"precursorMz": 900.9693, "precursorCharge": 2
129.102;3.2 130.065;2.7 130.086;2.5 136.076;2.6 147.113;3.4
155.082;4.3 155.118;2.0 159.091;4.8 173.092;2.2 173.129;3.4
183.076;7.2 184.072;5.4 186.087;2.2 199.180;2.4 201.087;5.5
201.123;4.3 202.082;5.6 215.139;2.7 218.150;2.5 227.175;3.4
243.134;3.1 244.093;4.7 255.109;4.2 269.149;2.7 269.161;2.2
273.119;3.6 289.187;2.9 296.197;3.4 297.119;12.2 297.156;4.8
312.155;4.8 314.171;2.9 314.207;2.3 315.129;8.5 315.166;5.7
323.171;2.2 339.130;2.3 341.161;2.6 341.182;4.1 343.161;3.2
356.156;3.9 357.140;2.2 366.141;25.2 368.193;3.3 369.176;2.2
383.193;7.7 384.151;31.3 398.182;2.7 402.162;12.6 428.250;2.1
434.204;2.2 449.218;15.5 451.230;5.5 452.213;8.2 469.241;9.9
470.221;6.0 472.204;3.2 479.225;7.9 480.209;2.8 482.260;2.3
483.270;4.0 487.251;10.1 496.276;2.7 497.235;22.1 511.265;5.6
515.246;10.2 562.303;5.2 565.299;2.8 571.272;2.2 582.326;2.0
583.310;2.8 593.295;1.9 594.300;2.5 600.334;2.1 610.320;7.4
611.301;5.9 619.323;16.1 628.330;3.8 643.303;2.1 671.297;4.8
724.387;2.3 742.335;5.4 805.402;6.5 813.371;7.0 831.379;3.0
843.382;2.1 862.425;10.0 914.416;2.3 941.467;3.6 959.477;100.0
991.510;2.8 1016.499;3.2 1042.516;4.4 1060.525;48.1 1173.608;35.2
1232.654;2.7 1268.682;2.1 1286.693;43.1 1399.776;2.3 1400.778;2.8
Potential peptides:
  EANSIIITPGWGLC[Carbamidomethyl]AAK (prob. 0.99)
Mods: carbamidomethylation on C14
Precursor error: +0.0 ppm
Bond coverage: 15 of 16
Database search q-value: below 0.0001
Assigned peaks: 129.102 -> y1-H2O, 130.086 -> y1-NH3, 147.113 -> y1, 155.082 -> int. PG, 159.091 -> W immonium, 173.092 -> a2, 183.076 -> b2-H2O, 184.072 -> int. NS-H2O, 186.087 -> int. AN, 199.180 -> int. II-CO, 201.087 -> b2, 201.123 -> y2-NH3, 202.082 -> int. NS, 215.139 -> int. IT, 218.150 -> y2, 227.175 -> int. II, 255.109 -> int. ANS-H2O, 273.119 -> int. ANS, 289.187 -> y3, 296.197 -> int. SII-H2O, 297.119 -> b3-H2O, 297.156 -> int. NSI-H2O, 314.207 -> int. SII, 315.129 -> b3, 315.166 -> int. NSI, 341.161 -> int. PGW, 384.151 -> b4-H2O, 398.182 -> int. PGWG, 402.162 -> b4, 428.250 -> int. NSII, 449.218 -> y4, 487.251 -> a5, 497.235 -> b5-H2O, 511.265 -> int. PGWGL, 515.246 -> b5, 562.303 -> y5, 600.334 -> a6, 610.320 -> b6-H2O, 611.301 -> b6-NH3, 619.323 -> y6, 628.330 -> b6, 671.297 -> int. PGWGLC[Carbamidomethyl], 724.387 -> b7-NH3, 805.402 -> y7, 862.425 -> y8, 959.477 -> y9, 1042.516 -> y10-H2O, 1060.525 -> y10, 1173.608 -> y11, 1268.682 -> y12-H2O, 1286.693 -> y12, 1399.776 -> y13, 1400.778 -> y13 isotope

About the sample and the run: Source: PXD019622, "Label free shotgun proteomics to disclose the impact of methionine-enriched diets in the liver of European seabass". The origin of the sample is Dicentrarchus labrax. Recorded for this sample: material: liver; time: 85 days of feeding. Digestion: trypsin. The mass spectrometer was Q Exactive.